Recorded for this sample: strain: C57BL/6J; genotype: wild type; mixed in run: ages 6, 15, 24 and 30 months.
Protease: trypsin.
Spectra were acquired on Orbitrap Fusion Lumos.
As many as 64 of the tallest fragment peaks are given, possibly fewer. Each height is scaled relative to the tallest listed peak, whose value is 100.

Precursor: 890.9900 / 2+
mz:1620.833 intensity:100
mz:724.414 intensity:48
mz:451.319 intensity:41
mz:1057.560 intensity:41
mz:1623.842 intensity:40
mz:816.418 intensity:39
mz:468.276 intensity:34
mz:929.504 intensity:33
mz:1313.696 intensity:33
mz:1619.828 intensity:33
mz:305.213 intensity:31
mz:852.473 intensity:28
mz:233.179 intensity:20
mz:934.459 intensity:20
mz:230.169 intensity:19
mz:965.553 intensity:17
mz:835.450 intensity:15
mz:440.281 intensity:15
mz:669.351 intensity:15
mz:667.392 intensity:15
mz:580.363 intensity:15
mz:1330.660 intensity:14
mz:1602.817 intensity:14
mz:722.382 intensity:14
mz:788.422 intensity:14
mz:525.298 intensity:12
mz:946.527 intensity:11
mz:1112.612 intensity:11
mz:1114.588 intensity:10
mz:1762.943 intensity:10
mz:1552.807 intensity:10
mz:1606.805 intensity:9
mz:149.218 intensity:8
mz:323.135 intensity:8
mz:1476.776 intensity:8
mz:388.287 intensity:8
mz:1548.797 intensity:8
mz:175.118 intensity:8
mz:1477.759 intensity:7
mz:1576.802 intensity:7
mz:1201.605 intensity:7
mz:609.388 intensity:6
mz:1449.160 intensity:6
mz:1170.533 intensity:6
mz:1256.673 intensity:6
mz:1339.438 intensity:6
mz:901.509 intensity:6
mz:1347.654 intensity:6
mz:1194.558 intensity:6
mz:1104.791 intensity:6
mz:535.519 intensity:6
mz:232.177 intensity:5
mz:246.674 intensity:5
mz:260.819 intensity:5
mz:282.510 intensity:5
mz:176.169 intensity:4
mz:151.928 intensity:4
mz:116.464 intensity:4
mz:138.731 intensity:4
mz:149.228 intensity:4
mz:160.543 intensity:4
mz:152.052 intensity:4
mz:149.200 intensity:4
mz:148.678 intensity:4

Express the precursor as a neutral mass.
From (m/z − 1.00728) × 2 we get 1779.965 Da.

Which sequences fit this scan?
(tmtpro)-YGGSFLQGSEK(tmtpro)
Estimated probability: 99%

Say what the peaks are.
y1 at 451.319 | y2 at 580.363 | y3 at 667.392 | y4 at 724.414 | y5 at 852.473 | y6 at 965.553 | y7 at 1112.612 | y9 at 1256.673 | y10 at 1313.696 | b1 at 468.276 | b2 at 525.298 | b4 at 669.351 | b5 at 816.418 | b6 at 929.504 | b7 at 1057.560 | b8 at 1114.588 | b9 at 1201.605 | b10 at 1330.660 | y5-NH3 at 835.450 | a1 at 440.281 | a5 at 788.422 | a6 at 901.509 | tag ion at 305.213

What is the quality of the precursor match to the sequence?
m/z calculated: 890.9899. Resulting error: +0.1 ppm.

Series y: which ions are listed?
y1, y2, y3, y4, y5, y6, y7, y9 and y10.

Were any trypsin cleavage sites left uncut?
None present.

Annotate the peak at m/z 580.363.
At m/z 580.363: y2, corresponding to the last 2 residues (EK), charge 1+.